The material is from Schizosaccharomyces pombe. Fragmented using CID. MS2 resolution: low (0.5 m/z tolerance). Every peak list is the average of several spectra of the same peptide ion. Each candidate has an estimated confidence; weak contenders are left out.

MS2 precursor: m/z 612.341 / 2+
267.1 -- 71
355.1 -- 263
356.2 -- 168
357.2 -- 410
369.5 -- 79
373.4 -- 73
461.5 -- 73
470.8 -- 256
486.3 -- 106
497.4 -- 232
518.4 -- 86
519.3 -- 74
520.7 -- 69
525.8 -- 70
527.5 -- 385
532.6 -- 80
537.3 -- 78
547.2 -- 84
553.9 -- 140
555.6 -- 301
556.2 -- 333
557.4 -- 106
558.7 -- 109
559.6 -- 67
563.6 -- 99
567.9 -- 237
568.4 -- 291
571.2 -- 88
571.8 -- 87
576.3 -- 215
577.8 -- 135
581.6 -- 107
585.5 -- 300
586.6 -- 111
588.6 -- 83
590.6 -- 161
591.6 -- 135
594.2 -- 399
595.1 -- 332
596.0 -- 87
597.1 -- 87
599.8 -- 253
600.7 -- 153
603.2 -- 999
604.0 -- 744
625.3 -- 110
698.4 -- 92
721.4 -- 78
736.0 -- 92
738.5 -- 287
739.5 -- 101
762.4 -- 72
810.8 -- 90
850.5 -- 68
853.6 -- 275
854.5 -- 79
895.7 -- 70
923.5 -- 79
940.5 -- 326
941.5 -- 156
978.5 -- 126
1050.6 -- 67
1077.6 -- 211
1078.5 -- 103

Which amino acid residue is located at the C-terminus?
Residue: lysine (K).

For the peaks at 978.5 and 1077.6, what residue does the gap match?
The observed gap, 99.1, agrees with the residue mass of valine (V), 99.1.

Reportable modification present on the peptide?
No.

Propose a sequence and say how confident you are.
LGLSDLQNHVK - 0.99

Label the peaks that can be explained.
- y8^2, 470.8
- b5, 486.3
- y4, 497.4
- y9^2, 527.5
- y10^2, 556.2
- precursor-18^2, 603.2
- y5, 625.3
- y6-17, 721.4
- y6, 738.5
- y6 iso1, 739.5
- y7, 853.6
- y7 iso1, 854.5
- y8-17, 923.5
- y8, 940.5
- y8 iso1, 941.5
- b9, 978.5
- b10, 1077.6
- b10 iso1, 1078.5